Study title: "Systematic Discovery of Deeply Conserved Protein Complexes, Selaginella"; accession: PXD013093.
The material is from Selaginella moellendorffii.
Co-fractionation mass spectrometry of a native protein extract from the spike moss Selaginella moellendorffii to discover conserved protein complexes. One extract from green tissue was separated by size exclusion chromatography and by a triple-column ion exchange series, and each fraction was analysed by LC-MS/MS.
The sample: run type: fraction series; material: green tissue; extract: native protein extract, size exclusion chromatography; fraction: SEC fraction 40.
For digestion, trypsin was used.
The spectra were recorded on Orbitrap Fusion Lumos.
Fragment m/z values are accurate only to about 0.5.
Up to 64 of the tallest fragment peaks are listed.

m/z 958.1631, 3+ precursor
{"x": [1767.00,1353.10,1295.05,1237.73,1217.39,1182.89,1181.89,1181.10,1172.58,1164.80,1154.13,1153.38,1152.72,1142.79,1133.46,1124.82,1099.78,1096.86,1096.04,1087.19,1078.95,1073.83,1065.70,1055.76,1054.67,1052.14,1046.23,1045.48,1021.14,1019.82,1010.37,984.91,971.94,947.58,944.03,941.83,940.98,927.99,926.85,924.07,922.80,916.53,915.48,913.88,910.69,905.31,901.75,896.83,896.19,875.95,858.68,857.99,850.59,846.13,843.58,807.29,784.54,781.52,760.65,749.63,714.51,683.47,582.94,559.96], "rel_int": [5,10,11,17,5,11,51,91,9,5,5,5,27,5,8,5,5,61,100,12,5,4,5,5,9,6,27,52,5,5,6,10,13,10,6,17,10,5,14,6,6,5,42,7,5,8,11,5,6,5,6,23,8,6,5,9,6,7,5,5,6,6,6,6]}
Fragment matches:
y9+	1010.37
y11+	1164.80
y11++	582.94
y15++	807.29
y18++	971.94
y19++	1045.48
y20++	1096.04
y22++	1181.10
y24++	1295.05
y25+++	901.75
b7+	683.47
b8+	784.54
b22++	1172.58
First choice: AVNDLGITFLDTADVYGPHTNEILVGK - high, 90%
Formula: C129H202N32O42
Precursor error: +0.7 ppm
Intensity explained: 38%
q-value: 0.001
Order not fixed by the main ion series: A1-V2, D4-L5, G6-I7, L10-T12, A13-Y16, G17-P18, H19-E22, I23-K27